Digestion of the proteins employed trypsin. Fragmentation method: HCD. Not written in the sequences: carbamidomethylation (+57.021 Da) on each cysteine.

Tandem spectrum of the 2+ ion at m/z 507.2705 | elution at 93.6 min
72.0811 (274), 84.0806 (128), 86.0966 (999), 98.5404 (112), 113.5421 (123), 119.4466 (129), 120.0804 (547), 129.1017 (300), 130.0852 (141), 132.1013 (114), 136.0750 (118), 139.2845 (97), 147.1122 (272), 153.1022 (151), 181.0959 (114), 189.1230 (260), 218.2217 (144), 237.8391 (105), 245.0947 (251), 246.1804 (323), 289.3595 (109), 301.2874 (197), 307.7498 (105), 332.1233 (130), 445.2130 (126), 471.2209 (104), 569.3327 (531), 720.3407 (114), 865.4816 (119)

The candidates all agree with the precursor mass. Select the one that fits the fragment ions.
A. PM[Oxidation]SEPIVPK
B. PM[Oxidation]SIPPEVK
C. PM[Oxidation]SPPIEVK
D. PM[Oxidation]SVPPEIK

B, peptide PM[Oxidation]SIPPEVK.

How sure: fairly confident, 95%
Other candidates: P[Oxidation]MSIPPEVK, doubtful, 5%
Labelled peaks under the best match:
- imm V, 72.0811
- imm K-NH3, 84.0806
- imm L/I, 86.0966
- y(1)-H2O, 129.1017
- y(1)-NH3, 130.0852
- y(1), 147.1122
- b(2)-CH4SO, 181.0959
- b(2), 245.0947
- y(2), 246.1804
- b(3), 332.1233
- b(4), 445.2130
- y(5), 569.3327